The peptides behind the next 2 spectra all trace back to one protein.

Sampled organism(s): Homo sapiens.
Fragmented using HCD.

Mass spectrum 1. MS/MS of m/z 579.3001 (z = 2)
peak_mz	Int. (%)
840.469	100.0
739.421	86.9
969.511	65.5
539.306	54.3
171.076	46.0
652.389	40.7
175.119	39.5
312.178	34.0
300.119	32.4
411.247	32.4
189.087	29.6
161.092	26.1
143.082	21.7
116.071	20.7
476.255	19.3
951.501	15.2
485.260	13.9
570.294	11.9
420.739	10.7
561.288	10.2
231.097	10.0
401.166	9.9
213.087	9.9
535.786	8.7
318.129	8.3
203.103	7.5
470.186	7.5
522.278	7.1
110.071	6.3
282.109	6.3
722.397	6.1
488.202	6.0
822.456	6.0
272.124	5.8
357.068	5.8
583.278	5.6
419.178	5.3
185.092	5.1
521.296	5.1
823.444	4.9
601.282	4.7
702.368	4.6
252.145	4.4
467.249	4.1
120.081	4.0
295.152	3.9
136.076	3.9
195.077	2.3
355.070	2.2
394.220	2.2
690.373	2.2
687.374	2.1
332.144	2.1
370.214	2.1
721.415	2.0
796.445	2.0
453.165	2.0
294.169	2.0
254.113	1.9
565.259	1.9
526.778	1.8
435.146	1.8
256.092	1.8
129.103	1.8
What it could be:
1. STETSLQVHR, near certain
Ion assignments: y1 at 175.119, y2 at 312.178, y3 at 411.247, y4 at 539.306, y5 at 652.389, y6 at 739.421, y6 2+ at 370.214, y7 at 840.469, y7 2+ at 420.739, y8 at 969.511, y8 2+ at 485.260, y9 2+ at 535.786, b2 at 189.087, b3 at 318.129, b4 at 419.178, y2-H2O at 294.169, y2-NH3 at 295.152, y3-NH3 at 394.220, y4-H2O at 521.296, y4-NH3 at 522.278, y6-H2O at 721.415, y6-NH3 at 722.397, y7-H2O at 822.456, y7-NH3 at 823.444, y8-H2O at 951.501, y8-H2O 2+ at 476.255, y9-H2O 2+ at 526.778, b2-H2O at 171.076, b3-H2O at 300.119, b4-H2O at 401.166, b5-H2O at 488.202, b6-H2O at 601.282, a2 at 161.092, parent-H2O 2+ at 570.294, internal TE-CO at 203.103, internal TE-H2O at 213.087, internal TE at 231.097, internal TET at 332.144, H immonium at 110.071

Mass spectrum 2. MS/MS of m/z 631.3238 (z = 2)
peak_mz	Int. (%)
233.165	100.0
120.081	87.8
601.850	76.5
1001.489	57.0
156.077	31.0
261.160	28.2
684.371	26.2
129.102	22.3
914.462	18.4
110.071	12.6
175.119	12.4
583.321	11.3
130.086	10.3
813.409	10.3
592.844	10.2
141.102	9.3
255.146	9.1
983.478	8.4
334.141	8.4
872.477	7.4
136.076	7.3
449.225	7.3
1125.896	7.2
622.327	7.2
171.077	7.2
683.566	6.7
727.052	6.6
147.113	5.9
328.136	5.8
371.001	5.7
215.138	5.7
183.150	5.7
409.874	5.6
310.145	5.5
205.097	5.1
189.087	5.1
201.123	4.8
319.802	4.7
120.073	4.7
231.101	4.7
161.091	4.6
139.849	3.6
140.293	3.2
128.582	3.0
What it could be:
1. LFSTETSLQVH, near certain
Ion assignments: y1 at 156.077, y2 at 255.146, y5 at 583.321, y6 at 684.371, y7 at 813.409, y8 at 914.462, y9 at 1001.489, b2 at 261.160, y8-NH3 2+ at 449.225, y9-H2O at 983.478, a2 at 233.165, parent-H2O 2+ at 622.327, internal ST-CO at 161.091, internal ST-H2O at 171.077, internal ST at 189.087, internal SL at 201.123, H immonium at 110.071, F immonium at 120.081

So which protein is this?
Zinc finger protein 574 (ZNF574, Q6ZN55).

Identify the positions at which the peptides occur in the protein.
LFSTETSLQVH (746-756), STETSLQVHR (748-757).

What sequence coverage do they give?
The peptides include 12 of the 896 residues of the protein (1%).